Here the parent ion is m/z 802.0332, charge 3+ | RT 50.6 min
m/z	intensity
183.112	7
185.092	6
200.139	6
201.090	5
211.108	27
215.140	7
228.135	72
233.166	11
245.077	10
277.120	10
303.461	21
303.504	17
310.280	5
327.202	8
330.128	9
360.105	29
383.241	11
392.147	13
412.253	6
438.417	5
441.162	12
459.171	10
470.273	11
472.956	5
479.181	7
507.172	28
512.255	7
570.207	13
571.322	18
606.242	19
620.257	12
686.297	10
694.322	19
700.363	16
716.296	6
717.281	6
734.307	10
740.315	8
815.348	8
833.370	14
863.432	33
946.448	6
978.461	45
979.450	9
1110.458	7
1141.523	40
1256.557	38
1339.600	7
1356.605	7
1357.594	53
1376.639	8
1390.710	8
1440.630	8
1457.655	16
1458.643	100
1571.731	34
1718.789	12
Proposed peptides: {"VQVDDEFITTDYDYQ(+0.98)TSHVK": 0.99}
Mods: deamidation on Q15; Elemental formula: C106H154N24O40; Monoisotopic mass: 2403.0754 Da; Precursor mass error: +1.0 ppm; Share of listed intensity explained: 74%; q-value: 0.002; Protein match: Inositol-3-phosphate synthase (Inos, O97477); Position in protein: 16-35; Protein's organism: Drosophila melanogaster; Neutral mass: 2403.078 Da
Fragment ions: y3 (383.241) | y4 (470.273) | y5 (571.322) | y6 (700.363) | y7 (863.432) | y8 (978.461) | y9 (1141.523) | y10 (1256.557) | y11 (1357.594) | y12 (1458.643) | y13 (1571.731) | y14 (1718.789) | b2 (228.135) | b3 (327.202) | b6 (686.297) | b7 (833.370) | b8 (946.448) | y10-NH3++ (620.257) | y11-H2O (1339.600) | y12-H2O (1440.630) | b2-NH3 (211.108) | b7-H2O (815.348) | a2 (200.139) | internal-IT (215.140) | internal-DE (245.077) | internal-EF (277.120) | internal-VDD (330.128) | internal-DDE (360.105) | internal-DEF (392.147) | internal-VDDE (459.171) | internal-DDEF (507.172)

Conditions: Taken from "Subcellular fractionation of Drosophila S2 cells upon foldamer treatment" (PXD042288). Sample: Drosophila melanogaster. The digest was prepared with trypsin. For these measurements the instrument was Q Exactive HF and fragmentation was done by HCD.